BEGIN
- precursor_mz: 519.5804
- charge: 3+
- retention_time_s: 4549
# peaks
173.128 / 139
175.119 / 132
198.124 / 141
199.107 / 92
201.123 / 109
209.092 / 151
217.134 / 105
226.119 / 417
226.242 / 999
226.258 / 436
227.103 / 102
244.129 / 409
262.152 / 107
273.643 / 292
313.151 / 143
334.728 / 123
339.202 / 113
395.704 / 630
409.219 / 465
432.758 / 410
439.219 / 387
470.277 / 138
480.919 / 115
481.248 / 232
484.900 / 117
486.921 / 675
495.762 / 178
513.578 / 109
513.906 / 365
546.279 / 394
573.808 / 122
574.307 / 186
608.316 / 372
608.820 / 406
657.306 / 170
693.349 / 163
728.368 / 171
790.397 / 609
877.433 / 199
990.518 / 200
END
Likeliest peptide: DKS[Phospho]GVLSPFHFSR
Estimated probability: 99%
Modifications: phosphorylation on S3; Calculated mass: 1555.7184 Da; Mass error: +0.6 ppm; Intensity explained: 67%; Backbone bonds with an ion: 10 of 12; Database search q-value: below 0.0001; Protein match: Probable cinnamyl alcohol dehydrogenase 9 (CAD9, P42734); Residues: 20-32; Species: Arabidopsis thaliana; Stretches of unproven order: D1-K2, G4-V5
Fragment annotation: y1 175.119 | y2 262.152 | y3 409.219 | y4 546.279 | y4++ 273.643 | y5 693.349 | y6 790.397 | y6++ 395.704 | y7 877.433 | y7++ 439.219 | y8 990.518 | y8++ 495.762 | y10++ 573.808 | y11++ 657.306 | b2 244.129 | y11-H3PO4++ 608.316 | b2-H2O 226.119 | b2-NH3 227.103 | b3-H3PO4 313.151 | p-H3PO4+++ 486.921 | p-H2O+++ 513.578 | p-NH3+++ 513.906 | internal-LS-CO 173.128 | internal-LS 201.123 | y11-H3PO4++ iso1 608.820

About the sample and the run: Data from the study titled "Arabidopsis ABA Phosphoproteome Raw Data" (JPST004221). The sample derives from Arabidopsis thaliana. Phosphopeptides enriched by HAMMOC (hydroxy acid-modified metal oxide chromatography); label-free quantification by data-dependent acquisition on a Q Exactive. Sample details: strain: Col-0; genotype: wild type; material: shoot; treatment: abscisic acid (ABA); dose: 50 µM; time: 90 min; extract: phosphopeptide enrichment (HAMMOC). Peptides were generated by digestion with trypsin. Mass spectrometer: Q Exactive. Fragmentation method: HCD.